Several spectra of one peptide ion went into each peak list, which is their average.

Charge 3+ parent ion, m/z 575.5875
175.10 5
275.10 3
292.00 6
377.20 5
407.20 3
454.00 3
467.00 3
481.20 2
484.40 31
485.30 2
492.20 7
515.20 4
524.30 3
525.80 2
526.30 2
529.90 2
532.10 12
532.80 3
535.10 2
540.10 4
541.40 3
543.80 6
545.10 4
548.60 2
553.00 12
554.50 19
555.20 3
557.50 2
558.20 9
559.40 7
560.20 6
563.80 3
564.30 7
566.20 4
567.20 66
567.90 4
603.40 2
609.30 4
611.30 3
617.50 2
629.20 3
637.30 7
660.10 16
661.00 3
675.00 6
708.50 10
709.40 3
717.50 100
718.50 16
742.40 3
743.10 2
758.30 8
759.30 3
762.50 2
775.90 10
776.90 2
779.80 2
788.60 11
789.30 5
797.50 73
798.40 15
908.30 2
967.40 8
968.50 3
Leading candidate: MC(+57.02)DTIHPQIHDSDR
Posterior probability: 99%
PTMs: carbamidomethylation on C2
Formula: C69H109N23O25S2
Protein match: Glucans biosynthesis protein D (mdoD, P40120)
Residues: 290-303
Protein's organism: Escherichia coli
What each peak is:
175.10: y1
292.00: b2
377.20: y3
407.20: b3
484.40: y8++
532.10: y13+++
553.00: y9++
609.30: y10++
611.30: y5-H2O
629.20: y5
660.10: y11++
708.50: y12-H2O++
717.50: y12++
742.40: y6
758.30: b6
759.30: b6 13C
775.90: b13++
788.60: y13-H2O++
797.50: y13++
967.40: y8
968.50: y8 13C

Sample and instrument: Derived from Escherichia coli. Fragmentation by CID. Fragment tolerance: 0.5 m/z.